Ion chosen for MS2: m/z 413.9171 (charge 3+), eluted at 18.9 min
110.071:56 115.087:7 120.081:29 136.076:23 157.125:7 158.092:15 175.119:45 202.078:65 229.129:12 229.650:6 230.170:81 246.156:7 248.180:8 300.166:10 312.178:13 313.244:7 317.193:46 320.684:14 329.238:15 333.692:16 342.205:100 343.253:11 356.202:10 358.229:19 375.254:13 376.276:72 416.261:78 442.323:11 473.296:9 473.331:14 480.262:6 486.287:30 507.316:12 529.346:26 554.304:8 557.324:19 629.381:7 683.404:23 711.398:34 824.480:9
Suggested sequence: [TMT6plex]-QQAT[Dehydrated]AIVAAR
Estimated confidence: high, 90%
Other possibilities: none found
Elemental formula: C51[13C]4H95N16[15N]O15 | Monoisotopic mass: 1238.7298 Da | Precursor mass error: -0.3 ppm | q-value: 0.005 | Measured neutral mass: 1238.729 Da
Peaks accounted for:
whole tag: 230.170
y4: 416.261
y3: 317.193
y1: 175.119
b5: 711.398
b2: 486.287
y5: 529.346
a5: 683.404
b3: 557.324
b1: 358.229
y1-NH3: 158.092
y2-NH3: 229.129
y3-NH3: 300.166
b6: 824.480
y2: 246.156

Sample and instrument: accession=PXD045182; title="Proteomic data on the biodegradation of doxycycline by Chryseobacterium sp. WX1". This one is from Chryseobacterium sp. P567. The sample: strain: WX1; material: cells; time: 24 h; medium: doxycycline degradation medium. Peptides were produced with trypsin as the protease. The instrument was Orbitrap Exploris 480, and the fragmentation method was HCD.